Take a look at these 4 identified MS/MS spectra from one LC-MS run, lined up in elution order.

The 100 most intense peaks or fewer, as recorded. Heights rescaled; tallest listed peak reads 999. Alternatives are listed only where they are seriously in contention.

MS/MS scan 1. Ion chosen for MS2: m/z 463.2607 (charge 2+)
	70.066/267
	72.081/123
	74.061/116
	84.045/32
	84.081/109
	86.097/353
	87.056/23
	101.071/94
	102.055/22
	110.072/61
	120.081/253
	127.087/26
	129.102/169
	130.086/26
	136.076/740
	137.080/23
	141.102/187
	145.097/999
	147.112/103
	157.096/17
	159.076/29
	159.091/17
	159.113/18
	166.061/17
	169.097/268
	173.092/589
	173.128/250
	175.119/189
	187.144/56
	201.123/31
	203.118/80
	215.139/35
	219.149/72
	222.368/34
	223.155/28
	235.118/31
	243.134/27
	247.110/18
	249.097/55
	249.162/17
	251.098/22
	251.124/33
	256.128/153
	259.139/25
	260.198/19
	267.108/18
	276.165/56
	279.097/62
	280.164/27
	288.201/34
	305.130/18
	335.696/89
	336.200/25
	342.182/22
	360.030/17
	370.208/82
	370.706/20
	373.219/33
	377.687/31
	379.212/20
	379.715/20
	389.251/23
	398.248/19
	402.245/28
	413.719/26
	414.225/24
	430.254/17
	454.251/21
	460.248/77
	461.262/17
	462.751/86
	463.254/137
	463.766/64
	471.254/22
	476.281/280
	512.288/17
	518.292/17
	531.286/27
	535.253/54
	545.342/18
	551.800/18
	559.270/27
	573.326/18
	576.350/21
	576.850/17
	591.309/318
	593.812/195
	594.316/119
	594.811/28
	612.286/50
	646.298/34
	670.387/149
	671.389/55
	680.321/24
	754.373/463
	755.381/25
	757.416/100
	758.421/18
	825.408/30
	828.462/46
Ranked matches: {"PASPLSPTR": "99%"}
Mods: none
Calculated monoisotopic mass: 924.5029 Da
Matched intensity: 28%
Assignments: imm. L/I = 86.097 | b2 = 169.097 | imm. P = 70.066 | y1 = 175.119 | a2 = 141.102 | b3 = 256.128 | y6 = 670.387 | prec++ = 463.254 | imm. T = 74.061 | y7 = 757.416 | y6++ = 335.696 | y7-H2O++ = 370.208 | y4 = 460.248 | y2 = 276.165 | y6 isotope = 671.389 | y8 = 828.462 | y3 = 373.219 | y2-NH3 = 259.139 | y6++ isotope = 336.200 | prec-H2O++ = 454.251 | y7++ = 379.212 | y7++ isotope = 379.715 | y7-H2O++ isotope = 370.706 | y5 = 573.326 | y7 isotope = 758.421

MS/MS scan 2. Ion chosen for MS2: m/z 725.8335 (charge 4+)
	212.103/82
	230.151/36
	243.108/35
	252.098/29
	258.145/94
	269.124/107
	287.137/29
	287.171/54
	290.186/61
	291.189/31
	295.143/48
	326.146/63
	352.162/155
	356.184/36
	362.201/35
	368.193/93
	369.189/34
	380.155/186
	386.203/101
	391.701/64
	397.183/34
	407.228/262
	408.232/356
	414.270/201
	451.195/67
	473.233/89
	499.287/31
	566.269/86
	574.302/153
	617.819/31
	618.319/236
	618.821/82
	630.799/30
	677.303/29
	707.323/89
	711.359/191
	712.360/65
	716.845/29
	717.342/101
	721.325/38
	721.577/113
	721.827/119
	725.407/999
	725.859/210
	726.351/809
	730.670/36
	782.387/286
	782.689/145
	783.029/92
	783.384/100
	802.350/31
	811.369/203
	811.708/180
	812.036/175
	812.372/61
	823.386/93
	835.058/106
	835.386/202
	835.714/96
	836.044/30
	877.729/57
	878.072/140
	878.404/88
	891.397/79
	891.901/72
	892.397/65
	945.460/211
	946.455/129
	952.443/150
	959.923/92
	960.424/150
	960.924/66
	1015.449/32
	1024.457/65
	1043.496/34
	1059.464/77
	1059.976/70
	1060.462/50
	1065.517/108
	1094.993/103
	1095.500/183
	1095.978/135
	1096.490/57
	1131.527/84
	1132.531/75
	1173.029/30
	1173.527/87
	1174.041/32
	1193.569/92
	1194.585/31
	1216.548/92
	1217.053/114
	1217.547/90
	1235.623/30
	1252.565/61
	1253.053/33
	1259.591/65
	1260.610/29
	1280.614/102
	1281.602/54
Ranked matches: {"GPNGAASGVAAQHSQC[Carbamidomethyl]FGAWYAHC[Carbamidomethyl]PGLK as its M+1 isotope": "95%"}
Mods: carbamidomethylation on C16 and carbamidomethylation on C24
Calculated monoisotopic mass: 2898.3079 Da
Matched intensity: 48%
Assignments: b10 = 782.387 | y8 = 945.460 | y22+++ = 811.369 | y23+++ isotope = 835.386 | y4 = 414.270 | y6 = 711.359 | b5-NH3 = 380.155 | b22++ isotope = 1095.500 | y22+++ isotope = 811.708 | y22+++ 2nd isotope = 812.036 | y5 = 574.302 | y16++ isotope = 960.424 | y25+++ isotope = 878.072 | prec-NH3++++ 2nd isotope = 721.827 | y22++ isotope = 1217.053 | prec-NH3++++ isotope = 721.577 | b3 = 269.124 | y23+++ = 835.058 | b22++ = 1094.993 | b10 isotope = 783.384 | y23+++ 2nd isotope = 835.714 | y16++ = 959.923 | y22++ = 1216.548 | y22++ 2nd isotope = 1217.547 | y8++ = 473.233 | y25+++ 2nd isotope = 878.404 | y21++ isotope = 1173.527 | y9++ = 566.269 | y9 = 1131.527 | y15++ = 891.397 | b21++ = 1059.464 | y9 isotope = 1132.531 | y15++ isotope = 891.901 | b6-NH3 = 451.195 | y16++ 2nd isotope = 960.924 | y6 isotope = 712.360 | y11 = 1259.591 | y15++ 2nd isotope = 892.397 | y7++ = 391.701 | b4 = 326.146 | y22+++ 3rd isotope = 812.372 | y25+++ = 877.729 | prec-NH3++++ = 721.325 | y6++ = 356.184 | internal-NGA = 243.108 | b5 = 397.183 | a5 = 369.189 | y17-NH3++ = 1015.449 | y23+++ 3rd isotope = 836.044 | y21++ = 1173.029 | internal-GAAS = 287.137 | b3-NH3 = 252.098

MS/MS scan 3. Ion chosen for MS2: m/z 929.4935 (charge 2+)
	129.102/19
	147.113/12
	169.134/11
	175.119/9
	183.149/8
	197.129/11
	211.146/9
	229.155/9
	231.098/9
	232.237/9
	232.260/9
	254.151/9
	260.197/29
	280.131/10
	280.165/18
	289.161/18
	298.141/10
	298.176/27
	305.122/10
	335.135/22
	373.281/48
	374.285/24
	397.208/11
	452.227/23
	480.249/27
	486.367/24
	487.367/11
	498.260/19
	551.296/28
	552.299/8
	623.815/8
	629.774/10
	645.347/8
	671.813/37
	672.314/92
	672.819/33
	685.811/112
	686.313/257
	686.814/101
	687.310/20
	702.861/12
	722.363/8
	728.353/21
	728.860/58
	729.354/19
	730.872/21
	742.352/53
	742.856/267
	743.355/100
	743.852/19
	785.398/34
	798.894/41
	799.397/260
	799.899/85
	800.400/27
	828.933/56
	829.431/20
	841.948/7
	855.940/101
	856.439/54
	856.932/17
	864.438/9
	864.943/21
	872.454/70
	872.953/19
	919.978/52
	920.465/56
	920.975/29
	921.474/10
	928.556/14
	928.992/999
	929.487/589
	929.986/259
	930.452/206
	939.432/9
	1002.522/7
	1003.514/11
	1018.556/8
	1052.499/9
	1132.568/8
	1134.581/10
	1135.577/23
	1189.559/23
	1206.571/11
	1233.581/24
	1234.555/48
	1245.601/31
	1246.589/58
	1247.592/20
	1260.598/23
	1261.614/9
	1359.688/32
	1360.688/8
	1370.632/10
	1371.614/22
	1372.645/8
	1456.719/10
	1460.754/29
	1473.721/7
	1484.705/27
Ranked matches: {"IPLEDRDYC[Carbamidomethyl]AHLLLK as its M+2 isotope": "99%"}
Mods: carbamidomethylation on C9
Calculated monoisotopic mass: 1854.9662 Da
Matched intensity: 31%
Assignments: b12++ isotope = 742.856 | b13++ isotope = 799.397 | b11++ isotope = 686.313 | b11++ = 685.811 | b11++ 2nd isotope = 686.814 | b12++ 2nd isotope = 743.355 | b13++ 2nd isotope = 799.899 | b12++ = 742.352 | prec-NH3++ = 919.978 | y3 = 373.281 | b13++ = 798.894 | y2 = 260.197 | b13++ 3rd isotope = 800.400 | y3 isotope = 374.285 | b10 = 1233.581 | y4 = 486.367 | b11++ 3rd isotope = 687.310 | b12++ 3rd isotope = 743.852 | y1-H2O = 129.102 | y1 = 147.113 | y4 isotope = 487.367 | b11 = 1370.632 | b2 = 211.146 | y9 = 1132.568 | a2 = 183.149

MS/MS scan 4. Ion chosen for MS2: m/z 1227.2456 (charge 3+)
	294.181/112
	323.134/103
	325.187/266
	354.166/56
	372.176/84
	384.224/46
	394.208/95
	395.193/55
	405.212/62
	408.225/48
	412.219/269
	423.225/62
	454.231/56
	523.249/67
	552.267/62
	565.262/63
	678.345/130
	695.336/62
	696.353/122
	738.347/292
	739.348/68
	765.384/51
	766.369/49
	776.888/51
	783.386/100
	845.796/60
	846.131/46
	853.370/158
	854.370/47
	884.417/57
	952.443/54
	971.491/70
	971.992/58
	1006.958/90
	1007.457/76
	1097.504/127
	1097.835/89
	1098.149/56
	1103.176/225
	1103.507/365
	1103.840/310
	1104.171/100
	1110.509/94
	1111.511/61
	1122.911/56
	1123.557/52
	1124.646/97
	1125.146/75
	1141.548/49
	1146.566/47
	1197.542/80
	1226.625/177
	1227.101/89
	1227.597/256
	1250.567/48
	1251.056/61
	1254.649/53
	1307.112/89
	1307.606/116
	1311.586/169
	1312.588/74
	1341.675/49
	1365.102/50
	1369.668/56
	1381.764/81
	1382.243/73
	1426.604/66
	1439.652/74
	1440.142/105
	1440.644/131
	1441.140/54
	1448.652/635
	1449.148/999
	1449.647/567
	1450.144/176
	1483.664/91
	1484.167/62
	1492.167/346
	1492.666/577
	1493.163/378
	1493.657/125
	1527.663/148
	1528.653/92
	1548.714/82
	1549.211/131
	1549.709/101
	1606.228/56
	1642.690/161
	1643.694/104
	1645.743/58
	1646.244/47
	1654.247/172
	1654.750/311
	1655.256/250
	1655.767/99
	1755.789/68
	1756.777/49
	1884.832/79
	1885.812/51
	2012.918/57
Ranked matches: {"ELEPNLSPADLNEMIKEIDTDNSGTVDWEEFK as its M+1 isotope": "99%"}
Mods: none
Calculated monoisotopic mass: 3677.6931 Da
Matched intensity: 80%
Assignments: y25++ isotope = 1449.148 | y25++ = 1448.652 | y26++ isotope = 1492.666 | y25++ 2nd isotope = 1449.647 | y26++ 2nd isotope = 1493.163 | y29+++ isotope = 1103.507 | y26++ = 1492.167 | y29++ isotope = 1654.750 | y29+++ 2nd isotope = 1103.840 | y5 = 738.347 | internal-PNLS = 412.219 | internal-PNL = 325.187 | y29++ 2nd isotope = 1655.256 | y29+++ = 1103.176 | y25++ 3rd isotope = 1450.144 | y29++ = 1654.247 | y11 = 1311.586 | y14 = 1642.690 | y6 = 853.370 | y13 = 1527.663 | y25-H2O++ 2nd isotope = 1440.644 | y27++ isotope = 1549.211 | b6-H2O = 678.345 | y26++ 3rd isotope = 1493.657 | b6 = 696.353 | y22++ isotope = 1307.606 | y2 = 294.181 | y25-H2O++ isotope = 1440.142 | y14 isotope = 1643.694 | y27++ 2nd isotope = 1549.709 | b7 = 783.386 | y29+++ 3rd isotope = 1104.171 | y29++ 3rd isotope = 1655.767 | y9 = 1110.509 | y26-NH3++ = 1483.664 | y17++ = 1006.958 | y22++ = 1307.112 | b3 = 372.176 | y27++ = 1548.714 | y10 = 1197.542 | y16 = 1884.832 | y17++ isotope = 1007.457 | y11 isotope = 1312.588 | y25-H2O++ = 1439.652 | y15 = 1755.789 | y5 isotope = 739.348 | y12 = 1426.604 | b5-H2O = 565.262 | y26-NH3++ isotope = 1484.167 | y4 = 552.267 | y3-H2O = 405.212 | y3 = 423.225 | y9 isotope = 1111.511 | y29-NH3++ = 1645.743 | y17 = 2012.918 | internal-LEPN = 454.231 | b3-H2O = 354.166 | y7 = 952.443 | y25-H2O++ 3rd isotope = 1441.140 | b7-H2O = 765.384 | b7-NH3 = 766.369 | y21++ = 1250.567 | y6 isotope = 854.370 | y29-NH3++ isotope = 1646.244

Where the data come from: Source organism: Psylliodes chrysocephalus. Conditions of this sample: material: whole body, adult females (pool of 4). The sample was digested using trypsin. Fragmentation: HCD; instrument: Q Exactive.